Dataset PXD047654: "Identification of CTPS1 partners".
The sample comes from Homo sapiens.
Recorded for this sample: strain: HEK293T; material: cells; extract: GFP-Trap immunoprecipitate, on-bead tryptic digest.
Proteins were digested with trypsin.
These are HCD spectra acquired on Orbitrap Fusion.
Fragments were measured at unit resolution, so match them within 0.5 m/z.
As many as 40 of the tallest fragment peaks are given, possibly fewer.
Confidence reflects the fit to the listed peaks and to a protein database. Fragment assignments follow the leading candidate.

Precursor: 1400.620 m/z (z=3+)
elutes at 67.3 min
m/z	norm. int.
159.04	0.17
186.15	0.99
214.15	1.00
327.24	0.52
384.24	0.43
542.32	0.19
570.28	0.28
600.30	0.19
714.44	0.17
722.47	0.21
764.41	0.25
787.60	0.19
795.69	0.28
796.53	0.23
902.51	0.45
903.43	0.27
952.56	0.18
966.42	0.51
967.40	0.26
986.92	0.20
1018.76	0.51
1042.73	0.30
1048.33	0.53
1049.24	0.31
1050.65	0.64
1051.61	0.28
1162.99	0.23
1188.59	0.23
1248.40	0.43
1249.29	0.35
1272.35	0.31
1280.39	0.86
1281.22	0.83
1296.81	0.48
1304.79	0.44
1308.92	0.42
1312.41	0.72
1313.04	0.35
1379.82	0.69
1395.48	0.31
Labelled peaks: 966.42 y9; 722.47 y13(2+); 795.69 y14(2+) +M[+15.9949]; 952.56 y17(2+) +VVD; 1050.65 y19(2+) +PV; 1162.99 y21(2+) +SH; 1312.41 y24(2+) +PTT; 214.15 b2 +NV; 327.24 b3 +L; 384.24 b4 +G; 570.28 b5 +W; 1248.40 b23(2+); 1296.81 b24-H2O(2+); 186.15 a2; 542.32 a5; 159.04 imm W; 967.40 y9 13C
Suggested sequence: NVLGWQDANSTEFDPTTSHPVVVDM[+15.9949]PEHNPGQM[+31.9898]GGTMR [outside chance, 25%]; alternatively NVLGWQDANSTEFDPTTSHPVVVDM[+15.9949]PEHNPGQMGGTM[+31.9898]R [outside chance, 15%]
Too few site-determining ions to place the modification firmly.
Measured neutral mass: 4198.838 Da